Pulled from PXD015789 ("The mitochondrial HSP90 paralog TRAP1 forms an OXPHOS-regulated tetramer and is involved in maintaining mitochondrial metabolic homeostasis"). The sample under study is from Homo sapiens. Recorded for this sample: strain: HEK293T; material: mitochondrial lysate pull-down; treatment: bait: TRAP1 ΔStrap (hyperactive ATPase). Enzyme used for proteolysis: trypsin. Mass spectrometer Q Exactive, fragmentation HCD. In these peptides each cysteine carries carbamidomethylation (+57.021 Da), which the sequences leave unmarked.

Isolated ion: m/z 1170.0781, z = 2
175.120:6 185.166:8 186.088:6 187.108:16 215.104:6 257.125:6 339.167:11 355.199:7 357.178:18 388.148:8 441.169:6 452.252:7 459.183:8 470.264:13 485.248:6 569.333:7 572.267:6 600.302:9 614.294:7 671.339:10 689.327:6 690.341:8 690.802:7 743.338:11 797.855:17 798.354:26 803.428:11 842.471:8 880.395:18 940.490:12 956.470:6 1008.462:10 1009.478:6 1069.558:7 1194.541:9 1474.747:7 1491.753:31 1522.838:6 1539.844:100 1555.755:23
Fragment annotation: 690.341 is y6+; 803.428 is y7+; 940.490 is y8+; 1555.755 is y13+; 600.302 is b6+; 671.339 is b7+; 1491.753 is y13-CH4SO+; 185.166 is a2+
Suggested sequence: LVSDGQALPEM(ox)EIHLQTNAEK
Probability: 0.90
Competing matches: n/a
PTMs: oxidation on M11 | Formula: C99H163N27O36S | Calculated monoisotopic mass: 2338.1475 Da | Precursor mass error: -2.5 ppm | Matched intensity: 23% | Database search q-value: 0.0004 | From protein: Heat shock protein 75 kDa, mitochondrial (TRAP1, Q12931) | Protein's organism: Homo sapiens | Neutral mass: 2338.142 Da